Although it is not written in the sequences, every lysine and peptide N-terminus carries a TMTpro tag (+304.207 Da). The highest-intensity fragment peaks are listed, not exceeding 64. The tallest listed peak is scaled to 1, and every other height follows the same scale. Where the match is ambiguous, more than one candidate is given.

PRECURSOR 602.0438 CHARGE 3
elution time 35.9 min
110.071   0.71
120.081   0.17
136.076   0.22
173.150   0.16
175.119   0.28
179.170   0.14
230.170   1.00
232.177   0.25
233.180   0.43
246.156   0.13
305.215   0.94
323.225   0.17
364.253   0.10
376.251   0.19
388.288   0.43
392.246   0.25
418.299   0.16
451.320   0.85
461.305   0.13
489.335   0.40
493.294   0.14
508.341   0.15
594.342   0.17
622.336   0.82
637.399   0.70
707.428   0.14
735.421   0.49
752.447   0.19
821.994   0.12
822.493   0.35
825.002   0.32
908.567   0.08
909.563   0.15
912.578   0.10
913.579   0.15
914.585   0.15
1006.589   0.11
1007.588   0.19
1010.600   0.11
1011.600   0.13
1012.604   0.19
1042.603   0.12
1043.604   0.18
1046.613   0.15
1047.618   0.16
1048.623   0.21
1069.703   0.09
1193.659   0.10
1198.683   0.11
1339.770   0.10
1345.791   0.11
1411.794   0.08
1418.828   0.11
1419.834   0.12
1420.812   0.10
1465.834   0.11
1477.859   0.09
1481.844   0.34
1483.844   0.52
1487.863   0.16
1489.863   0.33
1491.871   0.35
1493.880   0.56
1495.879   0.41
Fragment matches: 305.22 -> cleaved tag; 364.25 -> a1; 392.25 -> b1; 451.32 -> y1; 493.29 -> b2; 594.34 -> a3; 622.34 -> b3; 637.40 -> y2; 707.43 -> a4; 735.42 -> b4; 1069.70 -> y3
Best candidate: STEIKWK, probability 99%
Mods: only the fixed ones
Precursor mass error: +1.1 ppm
Explained intensity: 28%
Bond coverage: 6 of 6
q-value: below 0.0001
Observed mass: 1803.110 Da
Residues whose order the peaks leave open: none

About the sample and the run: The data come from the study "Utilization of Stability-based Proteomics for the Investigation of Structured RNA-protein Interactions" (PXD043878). The biological source of the sample is Homo sapiens. Conditions of this sample: strain: LNCaP; material: nuclear lysate. Peptides were produced with trypsin as the protease. Instrument and fragmentation method: Orbitrap Exploris 480, HCD.